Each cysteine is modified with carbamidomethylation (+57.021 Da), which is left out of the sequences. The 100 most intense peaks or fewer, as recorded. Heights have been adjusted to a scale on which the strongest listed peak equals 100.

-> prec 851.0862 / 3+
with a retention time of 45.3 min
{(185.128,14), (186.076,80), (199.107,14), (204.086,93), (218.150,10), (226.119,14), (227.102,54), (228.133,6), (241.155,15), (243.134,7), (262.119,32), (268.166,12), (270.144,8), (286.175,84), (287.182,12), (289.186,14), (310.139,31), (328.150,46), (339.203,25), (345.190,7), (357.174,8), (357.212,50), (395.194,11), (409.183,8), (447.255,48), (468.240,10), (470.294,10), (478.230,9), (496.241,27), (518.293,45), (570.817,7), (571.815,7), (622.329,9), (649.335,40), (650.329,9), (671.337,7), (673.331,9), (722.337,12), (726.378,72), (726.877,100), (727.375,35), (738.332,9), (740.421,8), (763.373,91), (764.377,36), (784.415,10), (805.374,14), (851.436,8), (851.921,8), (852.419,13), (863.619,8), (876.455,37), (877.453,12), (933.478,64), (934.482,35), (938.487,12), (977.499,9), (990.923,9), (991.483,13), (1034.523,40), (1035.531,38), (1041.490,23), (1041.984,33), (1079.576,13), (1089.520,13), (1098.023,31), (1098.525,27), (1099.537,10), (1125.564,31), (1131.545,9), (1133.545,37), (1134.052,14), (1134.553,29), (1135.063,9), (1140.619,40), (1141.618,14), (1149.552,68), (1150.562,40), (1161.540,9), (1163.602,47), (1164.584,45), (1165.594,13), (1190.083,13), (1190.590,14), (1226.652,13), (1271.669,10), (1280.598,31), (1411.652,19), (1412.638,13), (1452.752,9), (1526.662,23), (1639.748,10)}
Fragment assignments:
218.150 y2 +AK
289.186 y3 +A
447.255 y5 +GT
518.293 y6 +A
649.335 y7 +M
763.373 y8 +N
876.455 y9 +L
933.478 y10 +G
1034.523 y11 +T
1149.552 y12 +D
1280.598 y13 +M
1411.652 y14 +M
1526.662 y15 +D
1639.748 y16 +L
1041.490 y20(2+)
1098.023 y21(2+) +L
1133.545 y22(2+) +A
1190.083 y23(2+) +L
286.175 b3 +TAL
357.212 b4 +A
470.294 b5 +L
784.415 b8 +ENA
1140.619 b11 +KLD
570.817 b11(2+)
1271.669 b12 +M
1131.545 y12-H2O
1089.520 y21-NH3(2+)
268.166 b3-H2O
339.203 b4-H2O
185.128 internal AL
228.133 internal LN
243.134 internal LE
357.174 internal LEN
287.182 b3 M+1
764.377 y8 M+1
877.453 y9 M+1
934.482 y10 M+1
1035.531 y11 M+1
1041.984 y20(2+) M+1
1098.525 y21(2+) M+1
1134.052 y22(2+) M+1
1134.553 y22(2+) M+2
1135.063 y22(2+) M+3
1141.618 b11 M+1
1150.562 y12 M+1
1190.590 y23(2+) M+1
Sequences that fit:
  TALALENAKLDMMDTGLNMAGTAAK - 99%
Modifications: none | Theoretical neutral mass: 2550.2492 Da | Precursor error: -4.9 ppm | Matched intensity: 55% | Cleavages seen: 19 of 24 | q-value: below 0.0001 | Source protein: Neuropeptide (NEZAVI_LOCUS10464, A0A9P0HGL9) | Residues: 106-130 | Precursor neutral mass: 2550.237 Da | Stretches of unproven order: T1-A2, E6-A8, G21-T22, A24-K25

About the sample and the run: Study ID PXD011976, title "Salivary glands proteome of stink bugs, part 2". The analysed material came from Nezara viridula. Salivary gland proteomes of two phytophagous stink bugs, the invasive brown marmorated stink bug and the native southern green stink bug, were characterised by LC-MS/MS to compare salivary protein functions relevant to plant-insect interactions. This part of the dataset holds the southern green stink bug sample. Recorded for this sample: material: salivary glands; sex and stage: mature female; extract: soluble protein extract, trypsin digest. For digestion, trypsin was used. Instrument used: Q Exactive Plus.